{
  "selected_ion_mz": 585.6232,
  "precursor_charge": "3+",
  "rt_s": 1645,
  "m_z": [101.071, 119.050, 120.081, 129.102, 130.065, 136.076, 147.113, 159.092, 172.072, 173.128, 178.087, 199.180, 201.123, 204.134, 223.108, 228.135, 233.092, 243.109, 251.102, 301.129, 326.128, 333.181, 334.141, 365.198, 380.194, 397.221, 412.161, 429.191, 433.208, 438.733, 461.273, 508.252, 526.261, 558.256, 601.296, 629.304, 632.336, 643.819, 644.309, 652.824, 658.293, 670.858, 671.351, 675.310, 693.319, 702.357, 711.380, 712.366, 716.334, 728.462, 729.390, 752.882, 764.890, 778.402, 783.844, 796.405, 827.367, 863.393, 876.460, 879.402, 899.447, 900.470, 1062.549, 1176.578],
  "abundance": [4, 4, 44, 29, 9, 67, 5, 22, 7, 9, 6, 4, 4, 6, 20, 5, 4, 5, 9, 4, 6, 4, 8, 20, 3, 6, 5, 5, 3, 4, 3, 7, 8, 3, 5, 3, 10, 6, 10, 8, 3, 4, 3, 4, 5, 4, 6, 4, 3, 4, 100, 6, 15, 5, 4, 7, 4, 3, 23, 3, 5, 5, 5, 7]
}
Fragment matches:
y1	147.11
y2	204.13
y3	333.18
y4	461.27
y6	632.34
y7	729.39
y7^2+	365.20
y8	876.46
y8^2+	438.73
y9	1062.55
y10	1176.58
y11^2+	652.82
y12^2+	702.36
y13^2+	752.88
y14^2+	796.41
b2	251.10
b6	693.32
b7	879.40
y1-H2O	129.10
y7-H2O	711.38
y7-NH3	712.37
y11-H2O^2+	643.82
y11-NH3^2+	644.31
b2-H2O	233.09
b3-H2O	334.14
b4-H2O	433.21
b6-H2O	675.31
a2	223.11
internal-GN	172.07
internal-TV-CO	173.13
internal-TV	201.12
internal-VQ	228.14
internal-QN	243.11
internal-NW	301.13
internal-PGNK	397.22
internal-QNW	429.19
internal-PGNKE	526.26
immonium Q	101.07
immonium F	120.08
immonium Y	136.08
immonium W	159.09
Proposed peptides:
1. YSTVQNWFPGNKEGK 0.99
Mods: none
Precursor mass error: +3.1 ppm
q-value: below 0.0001
Species: Cellulophaga lytica
Precursor neutral mass: 1753.848 Da

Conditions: Species listed for the study: Cellulophaga lytica and Pseudosulfitobacter pseudonitzschiae. Digestion protease: trypsin. Instrument = Orbitrap Exploris 480; fragmentation = HCD.